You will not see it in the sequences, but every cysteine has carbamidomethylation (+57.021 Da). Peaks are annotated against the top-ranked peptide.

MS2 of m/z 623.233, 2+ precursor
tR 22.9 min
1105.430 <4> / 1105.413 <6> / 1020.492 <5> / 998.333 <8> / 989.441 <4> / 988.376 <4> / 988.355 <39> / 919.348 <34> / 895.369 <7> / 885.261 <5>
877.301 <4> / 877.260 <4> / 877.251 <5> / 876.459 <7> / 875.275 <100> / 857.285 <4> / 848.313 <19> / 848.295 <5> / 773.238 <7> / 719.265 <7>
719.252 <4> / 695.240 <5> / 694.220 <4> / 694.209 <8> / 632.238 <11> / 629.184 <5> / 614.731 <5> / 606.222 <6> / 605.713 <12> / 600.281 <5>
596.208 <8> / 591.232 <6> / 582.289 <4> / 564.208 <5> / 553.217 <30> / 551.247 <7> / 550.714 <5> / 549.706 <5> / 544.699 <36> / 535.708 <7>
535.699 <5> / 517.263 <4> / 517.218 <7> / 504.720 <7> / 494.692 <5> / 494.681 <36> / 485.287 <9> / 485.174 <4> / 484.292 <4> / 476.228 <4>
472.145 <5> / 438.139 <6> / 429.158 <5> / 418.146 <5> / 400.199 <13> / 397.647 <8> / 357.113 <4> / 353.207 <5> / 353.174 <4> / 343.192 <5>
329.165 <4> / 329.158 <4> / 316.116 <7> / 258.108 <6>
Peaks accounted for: 418.146 y2, 517.218 y3, 632.238 y4, 875.275 y5, 438.139 y5++, 988.355 y6, 494.681 y6++, 258.108 b2, 549.706 y7-H2O++, 596.208 b4-H2O, 343.192 a3, 472.145 int IY[Phospho]D, 485.174 int QIY[Phospho]
Candidate: EQIY[Phospho]DVY[Phospho]R
Chance of being right: 99%
Alternatives: none found
PTMs: phosphorylation on Y4 and phosphorylation on Y7
Protein: Eukaryotic initiation factor 4A-III (EIF4A3, P38919)
Location: 199-206
Species: Homo sapiens
Observed mass: 1244.451 Da

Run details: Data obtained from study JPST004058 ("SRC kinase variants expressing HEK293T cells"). Biological source: Homo sapiens. Digestion protease: trypsin.